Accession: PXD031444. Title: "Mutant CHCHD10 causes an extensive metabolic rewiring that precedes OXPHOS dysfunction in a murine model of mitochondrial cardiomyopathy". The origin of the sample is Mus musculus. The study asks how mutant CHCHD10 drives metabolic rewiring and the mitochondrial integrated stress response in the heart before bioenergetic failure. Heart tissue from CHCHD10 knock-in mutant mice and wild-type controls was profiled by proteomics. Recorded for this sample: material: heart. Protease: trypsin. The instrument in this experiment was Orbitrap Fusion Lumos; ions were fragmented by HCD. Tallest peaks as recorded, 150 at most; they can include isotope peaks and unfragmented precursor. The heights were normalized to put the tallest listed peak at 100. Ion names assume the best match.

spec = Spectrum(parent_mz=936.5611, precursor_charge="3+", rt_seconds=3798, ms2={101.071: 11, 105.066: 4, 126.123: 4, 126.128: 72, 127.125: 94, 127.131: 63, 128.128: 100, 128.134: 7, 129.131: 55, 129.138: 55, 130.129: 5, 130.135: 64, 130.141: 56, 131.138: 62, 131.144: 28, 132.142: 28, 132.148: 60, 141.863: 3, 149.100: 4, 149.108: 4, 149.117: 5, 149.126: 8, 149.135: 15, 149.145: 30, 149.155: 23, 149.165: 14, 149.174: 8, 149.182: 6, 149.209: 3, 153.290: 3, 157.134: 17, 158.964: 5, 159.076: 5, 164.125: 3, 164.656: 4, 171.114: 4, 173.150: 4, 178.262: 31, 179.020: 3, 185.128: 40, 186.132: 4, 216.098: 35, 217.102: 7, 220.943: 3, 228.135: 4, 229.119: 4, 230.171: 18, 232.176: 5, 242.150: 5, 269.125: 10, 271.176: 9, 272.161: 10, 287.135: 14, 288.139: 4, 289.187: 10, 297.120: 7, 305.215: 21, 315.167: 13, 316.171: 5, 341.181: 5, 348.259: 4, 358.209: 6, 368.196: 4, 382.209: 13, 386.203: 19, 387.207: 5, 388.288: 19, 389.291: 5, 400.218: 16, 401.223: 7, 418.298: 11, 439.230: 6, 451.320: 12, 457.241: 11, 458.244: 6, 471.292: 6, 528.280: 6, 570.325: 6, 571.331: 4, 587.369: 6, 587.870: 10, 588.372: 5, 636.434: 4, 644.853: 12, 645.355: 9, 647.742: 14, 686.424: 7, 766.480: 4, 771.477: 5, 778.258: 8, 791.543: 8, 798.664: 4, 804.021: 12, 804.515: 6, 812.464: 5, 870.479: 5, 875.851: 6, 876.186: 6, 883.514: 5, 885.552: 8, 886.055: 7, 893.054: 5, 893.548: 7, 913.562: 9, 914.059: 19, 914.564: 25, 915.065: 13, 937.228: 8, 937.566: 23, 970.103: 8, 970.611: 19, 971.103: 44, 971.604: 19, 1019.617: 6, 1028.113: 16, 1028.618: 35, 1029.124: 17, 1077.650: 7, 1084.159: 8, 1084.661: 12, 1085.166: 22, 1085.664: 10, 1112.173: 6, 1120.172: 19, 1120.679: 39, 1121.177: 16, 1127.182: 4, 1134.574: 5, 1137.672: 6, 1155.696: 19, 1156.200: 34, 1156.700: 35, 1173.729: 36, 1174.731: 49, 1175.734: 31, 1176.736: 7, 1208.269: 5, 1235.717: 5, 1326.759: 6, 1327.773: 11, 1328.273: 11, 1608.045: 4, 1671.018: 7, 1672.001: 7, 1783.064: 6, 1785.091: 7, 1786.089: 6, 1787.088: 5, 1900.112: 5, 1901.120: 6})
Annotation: y1 (451.320), y4 (791.543), y8 (1173.729), y8²⁺ (587.369), y11²⁺ (913.562), y12²⁺ (970.103), y14²⁺ (1084.159), b2 (185.128), b3 (272.161), b4 (400.218), b6 (570.325), b4-H2O (382.209), a2 (157.134), immonium Q (101.071), whole tag (305.215), tag reporter (126.123), tag reporter (126.128), tag reporter (127.125), tag reporter (127.131), tag reporter (128.128), tag reporter (128.134), tag reporter (129.131), tag reporter (129.138), tag reporter (130.129), tag reporter (130.135), tag reporter (130.141), tag reporter (131.138), tag reporter (131.144), tag reporter (132.142), tag reporter (132.148), b2 isotope (186.132), b4 isotope (401.223), b6 isotope (571.331), y11²⁺ isotope (914.059), y11²⁺ 2nd isotope (914.564), y11²⁺ 3rd isotope (915.065), y14²⁺ isotope (1084.661), y14²⁺ 2nd isotope (1085.166), y14²⁺ 3rd isotope (1085.664), y8 isotope (1174.731), y8 2nd isotope (1175.734), y8 3rd isotope (1176.736)
Top candidate: IASQVAALDLGYK(tmtpro)PGVEAIRK(tmtpro)
Confidence in the match: very high
Modified residues: a TMTpro tag on K13 and a TMTpro tag on K21; Error: +1.7 ppm; Share of listed intensity explained: 52%; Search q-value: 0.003; Protein: NADH-ubiquinone oxidoreductase 75 kDa subunit, mitochondrial (Ndufs1, Q91VD9); Location: 519-539; Taxon: Mus musculus; Measured neutral mass: 2806.661 Da